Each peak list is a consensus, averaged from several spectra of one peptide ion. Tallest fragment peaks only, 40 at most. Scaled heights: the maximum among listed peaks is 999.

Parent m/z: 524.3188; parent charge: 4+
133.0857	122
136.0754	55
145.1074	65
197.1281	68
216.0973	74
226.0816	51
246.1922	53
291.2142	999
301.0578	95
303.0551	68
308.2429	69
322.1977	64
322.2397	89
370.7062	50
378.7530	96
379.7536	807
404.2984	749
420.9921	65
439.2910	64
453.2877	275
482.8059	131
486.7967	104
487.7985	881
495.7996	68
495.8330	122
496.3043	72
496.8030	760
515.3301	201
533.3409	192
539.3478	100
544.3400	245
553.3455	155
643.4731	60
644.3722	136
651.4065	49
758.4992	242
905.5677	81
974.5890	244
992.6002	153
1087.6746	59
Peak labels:
291.2142,y1 +K(+144.10)
404.2984,y2 +I
533.3409,y3 +E
643.4731,b3 +(+144.10)-K(+144.10)LL
322.2397,b3(2+)
758.4992,b4 +D
379.7536,b4(2+)
905.5677,b5 +F
453.2877,b5(2+)
992.6002,b6 +S
496.8030,b6(2+)
553.3455,b7(2+) +L
515.3301,y3-18
644.3722,y4-17
322.1977,y4-18(2+)
974.5890,b6-18
487.7985,b6-18(2+)
1087.6746,b7-18
544.3400,b7-18(2+)
651.4065,b9-18(2+)
216.0973,internal TN
145.1074,intact tag
Call: (+144.10)-K(+144.10)LLDFSLLTNQEIK(+144.10) (99%)
Modified residues: an iTRAQ 4-plex tag on the N-terminus, an iTRAQ 4-plex tag on K1 and an iTRAQ 4-plex tag on K14 | Protein's organism: Plasmodium falciparum

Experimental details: Species of origin: Plasmodium falciparum. Ions fragmented via HCD.